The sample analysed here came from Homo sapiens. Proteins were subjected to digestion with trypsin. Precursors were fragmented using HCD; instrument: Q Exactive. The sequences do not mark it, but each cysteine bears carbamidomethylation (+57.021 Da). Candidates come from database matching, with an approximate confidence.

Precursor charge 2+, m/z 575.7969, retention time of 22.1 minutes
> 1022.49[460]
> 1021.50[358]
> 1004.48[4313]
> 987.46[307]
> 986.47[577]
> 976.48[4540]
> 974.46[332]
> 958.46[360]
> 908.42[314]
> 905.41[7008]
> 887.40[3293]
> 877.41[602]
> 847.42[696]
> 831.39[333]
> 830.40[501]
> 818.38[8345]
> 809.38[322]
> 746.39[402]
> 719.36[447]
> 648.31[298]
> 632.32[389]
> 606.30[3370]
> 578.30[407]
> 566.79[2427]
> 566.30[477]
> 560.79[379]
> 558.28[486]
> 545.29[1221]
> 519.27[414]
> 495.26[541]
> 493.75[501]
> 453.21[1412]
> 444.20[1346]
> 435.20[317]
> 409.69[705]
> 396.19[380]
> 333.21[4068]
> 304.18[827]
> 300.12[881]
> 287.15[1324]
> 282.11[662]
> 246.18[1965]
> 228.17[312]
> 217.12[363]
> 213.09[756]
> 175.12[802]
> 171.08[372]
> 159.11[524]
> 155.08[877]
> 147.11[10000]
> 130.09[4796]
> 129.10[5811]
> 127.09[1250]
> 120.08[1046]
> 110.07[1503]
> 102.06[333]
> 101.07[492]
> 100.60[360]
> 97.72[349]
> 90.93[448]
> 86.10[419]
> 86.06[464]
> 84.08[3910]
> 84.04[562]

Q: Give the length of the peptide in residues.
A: It has 10 residues.

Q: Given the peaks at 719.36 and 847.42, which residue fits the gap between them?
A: The interval measures 128.06 and matches glutamine (Q), residue mass 128.06.

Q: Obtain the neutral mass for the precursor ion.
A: With 1.00728 as the proton mass, (m/z − 1.00728) × 2 = 1149.579 Da.

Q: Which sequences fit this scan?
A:
  FRQSSPDSVK, 0.99

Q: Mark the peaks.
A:
y(1): 147.11
b(7): 818.38
b(8): 905.41
y(1)-H2O: 129.10
y(1)-NH3: 130.09
a(9): 976.48
b(9): 1004.48
y(3): 333.21
Imm-K-NH3: 84.08
b(5): 606.30
b(8)-H2O: 887.40
p-H2O++: 566.79
y(2): 246.18
b(8)++: 453.21
b(8)-H2O++: 444.20
b(2)-NH3: 287.15
y(5): 545.29
Imm-F: 120.08
int SPD: 300.12
b(2): 304.18
int PD: 213.09
b(7)++: 409.69
y(8): 847.42
int SPD-H2O: 282.11
a(8): 877.41
b(9)-H2O: 986.47
Imm-Q-NH3: 84.04
Imm-Q: 101.07
y(7): 719.36
b(4): 519.27
a(5): 578.30
y(6): 632.32
y(2)-H2O: 228.17